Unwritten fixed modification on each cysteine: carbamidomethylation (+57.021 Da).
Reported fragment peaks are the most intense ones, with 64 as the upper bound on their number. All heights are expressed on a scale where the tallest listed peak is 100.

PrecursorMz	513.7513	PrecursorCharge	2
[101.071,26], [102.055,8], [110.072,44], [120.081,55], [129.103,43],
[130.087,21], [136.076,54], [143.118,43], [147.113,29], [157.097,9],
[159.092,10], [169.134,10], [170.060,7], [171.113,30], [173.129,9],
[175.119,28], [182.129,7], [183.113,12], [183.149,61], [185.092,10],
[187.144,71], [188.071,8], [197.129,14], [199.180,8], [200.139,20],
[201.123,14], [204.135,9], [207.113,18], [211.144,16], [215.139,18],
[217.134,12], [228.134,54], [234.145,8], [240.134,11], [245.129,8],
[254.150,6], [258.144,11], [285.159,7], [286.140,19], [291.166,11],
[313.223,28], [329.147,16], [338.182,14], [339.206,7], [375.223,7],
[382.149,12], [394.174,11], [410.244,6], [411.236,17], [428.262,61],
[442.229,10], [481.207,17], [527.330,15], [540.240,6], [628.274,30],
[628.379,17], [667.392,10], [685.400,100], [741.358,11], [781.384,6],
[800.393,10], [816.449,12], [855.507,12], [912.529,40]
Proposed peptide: GDLLFSCSK [0.95]
Modified residues: only the fixed ones | Calculated mass: 1025.4852 Da | Precursor error: +2.8 ppm | Share of listed intensity explained: 19% | Backbone bonds with an ion: 6 of 8 | From protein: Eukaryotic translation initiation factor 3 subunit I (TIF34, P40217) | Species: Saccharomyces cerevisiae | Peptide ends: one end was not made by the enzyme
Fragment assignments: 120.081 imm. F, 129.103 y1-H2O, 130.087 y1-NH3, 147.113 y1, 234.145 y2, 258.144 a3, 286.140 b3, 394.174 y3, 481.207 y4, 628.274 y5, 741.358 y6

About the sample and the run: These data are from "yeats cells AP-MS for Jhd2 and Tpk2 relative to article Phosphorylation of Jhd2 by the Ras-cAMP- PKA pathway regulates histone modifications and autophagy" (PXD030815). The origin of the sample is Saccharomyces cerevisiae. Sample details: material: affinity-purified protein complexes from cell lysate; medium: YPD rich medium; time: grown to OD600 1.0; extract: anti-FLAG or IgG bead affinity purification, on-bead trypsin digest. The sample was digested using trypsin. The peptide ions were fragmented by HCD; the mass spectrometer was Q Exactive HF.